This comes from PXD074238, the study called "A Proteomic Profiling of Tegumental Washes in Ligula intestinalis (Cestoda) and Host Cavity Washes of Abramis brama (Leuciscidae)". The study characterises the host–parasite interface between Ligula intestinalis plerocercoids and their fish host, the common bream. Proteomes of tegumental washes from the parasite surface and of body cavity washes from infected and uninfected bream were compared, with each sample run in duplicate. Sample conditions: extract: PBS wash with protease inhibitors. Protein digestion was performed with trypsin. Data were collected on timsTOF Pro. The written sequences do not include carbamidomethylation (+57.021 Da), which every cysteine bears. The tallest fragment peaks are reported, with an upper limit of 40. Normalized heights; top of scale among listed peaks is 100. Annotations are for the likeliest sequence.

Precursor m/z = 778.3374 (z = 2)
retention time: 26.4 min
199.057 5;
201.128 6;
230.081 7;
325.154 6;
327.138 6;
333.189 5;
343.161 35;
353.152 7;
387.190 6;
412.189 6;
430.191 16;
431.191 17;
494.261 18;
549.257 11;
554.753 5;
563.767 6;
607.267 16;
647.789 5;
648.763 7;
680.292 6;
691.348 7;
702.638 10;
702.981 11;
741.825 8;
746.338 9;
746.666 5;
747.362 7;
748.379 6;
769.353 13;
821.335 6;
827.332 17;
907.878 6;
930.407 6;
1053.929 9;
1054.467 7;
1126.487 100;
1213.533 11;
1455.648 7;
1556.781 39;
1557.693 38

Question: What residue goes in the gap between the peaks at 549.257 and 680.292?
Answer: It works out to 131.035, which fits methionine (M) (residue mass 131.040).

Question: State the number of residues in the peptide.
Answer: It has 14 residues.

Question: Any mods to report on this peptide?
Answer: Modified: yes (oxidation on M8).

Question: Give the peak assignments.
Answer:
333.189,y3 +GTR
549.257,y5 +SE
680.292,y6 +M
827.332,y7 +M(ox)
1126.487,y10 +PTT
1213.533,y11 +S
607.267,y11²⁺
230.081,b2 +ND
343.161,b3 +L
430.191,b4 +S
325.154,b3-H2O
412.189,b4-H2O
746.338,precursor-CH4SO²⁺
387.190,int(SPTT)

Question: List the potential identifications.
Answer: NDLSPTTM(ox)MSEGTR (confidence 85%); alternatively NDLSPTTMM(ox)SEGTR (confidence 15%)
The doubt is over which residue is modified.

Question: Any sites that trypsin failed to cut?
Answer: No missed cleavages.

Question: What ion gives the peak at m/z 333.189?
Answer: m/z 333.189, ion y3, the last 3 residues (GTR), charge 1+.

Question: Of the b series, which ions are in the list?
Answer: b2, b3 and b4.

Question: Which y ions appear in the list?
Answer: y3, y5, y6, y7, y10 and y11.